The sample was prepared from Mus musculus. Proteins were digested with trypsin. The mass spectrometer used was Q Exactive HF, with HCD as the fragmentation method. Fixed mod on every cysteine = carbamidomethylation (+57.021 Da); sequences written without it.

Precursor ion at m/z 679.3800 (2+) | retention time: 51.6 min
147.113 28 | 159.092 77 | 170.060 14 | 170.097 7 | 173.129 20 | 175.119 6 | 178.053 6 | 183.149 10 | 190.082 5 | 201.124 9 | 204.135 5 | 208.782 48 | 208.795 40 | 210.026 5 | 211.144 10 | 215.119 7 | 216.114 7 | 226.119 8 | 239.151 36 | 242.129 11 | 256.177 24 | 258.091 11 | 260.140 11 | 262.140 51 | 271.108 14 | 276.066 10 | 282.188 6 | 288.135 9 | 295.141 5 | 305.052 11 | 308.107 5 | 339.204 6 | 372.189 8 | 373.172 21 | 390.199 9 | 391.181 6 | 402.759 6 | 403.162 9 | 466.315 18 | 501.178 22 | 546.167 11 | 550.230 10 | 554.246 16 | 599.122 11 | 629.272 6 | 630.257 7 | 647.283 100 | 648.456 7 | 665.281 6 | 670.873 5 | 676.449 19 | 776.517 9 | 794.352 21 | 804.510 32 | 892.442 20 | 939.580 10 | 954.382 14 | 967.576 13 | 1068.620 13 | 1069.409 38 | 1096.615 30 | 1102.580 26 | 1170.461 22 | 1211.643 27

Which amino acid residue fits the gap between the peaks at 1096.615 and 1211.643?
The observed gap, 115.028, agrees with the residue mass of aspartate (D), 115.027.

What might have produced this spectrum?
VRPLPLQYEDK (firm)

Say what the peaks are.
y1 = 147.113, b2-NH3 = 239.151, b2 = 256.177, y2 = 262.140, b5++ = 282.188, PLQ internal = 339.204, y3-H2O = 373.172, y3 = 391.181, b7++ = 402.759, b4 = 466.315, y4 = 554.246, a6 = 648.456, y5-NH3 = 665.281, b6 = 676.449, a7 = 776.517, b7 = 804.510, y7 = 892.442, a8 = 939.580, b8 = 967.576, a9 = 1068.620, b9 = 1096.615, y9 = 1102.580, b10 = 1211.643